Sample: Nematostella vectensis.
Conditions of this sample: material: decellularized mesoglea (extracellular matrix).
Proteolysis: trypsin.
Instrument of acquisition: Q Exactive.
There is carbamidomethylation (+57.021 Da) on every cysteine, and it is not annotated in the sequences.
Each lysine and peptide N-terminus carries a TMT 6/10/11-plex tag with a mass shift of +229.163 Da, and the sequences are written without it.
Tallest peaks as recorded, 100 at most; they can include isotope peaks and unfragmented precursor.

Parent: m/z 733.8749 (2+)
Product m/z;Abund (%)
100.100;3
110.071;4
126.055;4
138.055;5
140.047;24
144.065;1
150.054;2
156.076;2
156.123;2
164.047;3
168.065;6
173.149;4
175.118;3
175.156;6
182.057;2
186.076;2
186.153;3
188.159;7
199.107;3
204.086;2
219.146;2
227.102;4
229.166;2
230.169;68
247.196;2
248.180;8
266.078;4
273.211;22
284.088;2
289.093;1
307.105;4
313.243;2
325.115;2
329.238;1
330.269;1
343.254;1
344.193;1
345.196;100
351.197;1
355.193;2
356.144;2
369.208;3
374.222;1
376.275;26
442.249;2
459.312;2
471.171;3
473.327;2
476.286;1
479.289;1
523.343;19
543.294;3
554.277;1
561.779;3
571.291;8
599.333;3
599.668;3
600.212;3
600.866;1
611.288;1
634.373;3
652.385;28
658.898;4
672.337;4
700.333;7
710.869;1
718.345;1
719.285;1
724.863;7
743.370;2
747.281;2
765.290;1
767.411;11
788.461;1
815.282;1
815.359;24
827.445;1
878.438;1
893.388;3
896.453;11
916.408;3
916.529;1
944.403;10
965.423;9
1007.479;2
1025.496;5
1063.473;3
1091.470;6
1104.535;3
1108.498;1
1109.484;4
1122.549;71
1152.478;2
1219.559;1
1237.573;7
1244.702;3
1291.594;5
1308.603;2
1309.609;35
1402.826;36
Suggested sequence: DPEEDEFK, very high, 99%
Molecular formula: C59[13C]8H101N11[15N]2O23; Theoretical neutral mass: 1465.7342 Da; Error: +0.7 ppm; Share of listed intensity explained: 61%; Backbone bonds with an ion: 7 of 7; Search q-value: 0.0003; Observed mass: 1465.735 Da; Residues the ladder does not order: none
Fragment matches:
m/z 199.107: internal-PE-CO
m/z 227.102: internal-PE
m/z 230.169: whole tag
m/z 345.196: b1
m/z 356.144: internal-PEE
m/z 376.275: y1
m/z 442.249: b2
m/z 471.171: internal-PEED
m/z 523.343: y2
m/z 543.294: a3
m/z 561.779: y7(2+)
m/z 571.291: b3
m/z 600.212: internal-PEEDE
m/z 634.373: y3-H2O
m/z 652.385: y3
m/z 672.337: a4
m/z 700.333: b4
m/z 724.863: precursor-H2O(2+)
m/z 747.281: internal-PEEDEF
m/z 767.411: y4
m/z 815.359: b5
m/z 878.438: y5-H2O
m/z 896.453: y5
m/z 916.408: a6
m/z 944.403: b6
m/z 1007.479: y6-H2O
m/z 1025.496: y6
m/z 1063.473: a7
m/z 1091.470: b7
m/z 1104.535: y7-H2O
m/z 1122.549: y7